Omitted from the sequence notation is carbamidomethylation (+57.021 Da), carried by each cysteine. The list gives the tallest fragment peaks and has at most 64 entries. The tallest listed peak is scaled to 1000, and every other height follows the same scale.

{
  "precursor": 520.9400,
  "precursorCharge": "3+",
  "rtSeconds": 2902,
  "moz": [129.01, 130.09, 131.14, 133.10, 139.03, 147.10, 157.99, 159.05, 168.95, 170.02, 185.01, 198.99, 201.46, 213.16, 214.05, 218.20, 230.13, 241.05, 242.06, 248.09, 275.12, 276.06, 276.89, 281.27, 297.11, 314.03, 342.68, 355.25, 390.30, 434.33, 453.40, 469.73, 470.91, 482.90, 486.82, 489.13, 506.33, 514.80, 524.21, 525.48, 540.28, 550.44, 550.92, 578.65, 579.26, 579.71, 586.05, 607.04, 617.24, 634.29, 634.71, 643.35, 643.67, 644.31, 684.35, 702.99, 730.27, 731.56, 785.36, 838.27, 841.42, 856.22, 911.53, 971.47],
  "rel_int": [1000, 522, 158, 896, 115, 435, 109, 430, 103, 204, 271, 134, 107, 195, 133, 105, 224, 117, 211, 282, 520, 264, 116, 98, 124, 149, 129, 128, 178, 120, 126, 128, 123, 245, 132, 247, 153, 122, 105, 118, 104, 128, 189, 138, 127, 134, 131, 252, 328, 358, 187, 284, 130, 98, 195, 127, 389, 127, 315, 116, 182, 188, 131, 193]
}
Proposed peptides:
* DCEGKLQLKVDGAK: high
Chemical formula: C65H113N19O23S
Precursor error: +0.3 ppm
Explained intensity: 28%
Bond coverage: 10 of 13
Neutral mass: 1559.798 Da
Residues whose order the peaks leave open: D1-C2, L6-Q7, V10-D11
Fragment matches:
| m/z | ion |
|---|---|
| 129.01 | y1-H2O |
| 147.10 | y1 |
| 218.20 | y2 |
| 275.12 | y3 |
| 489.13 | y5 |
| 550.44 | y10²⁺ |
| 578.65 | y11²⁺ |
| 617.24 | y6 |
| 643.35 | y12²⁺ |
| 730.27 | y7 |
| 971.47 | y9 |

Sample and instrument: Taxonomy: Mus musculus. The sample was digested using trypsin. Low-resolution MS/MS; allow 0.5 m/z on fragment masses.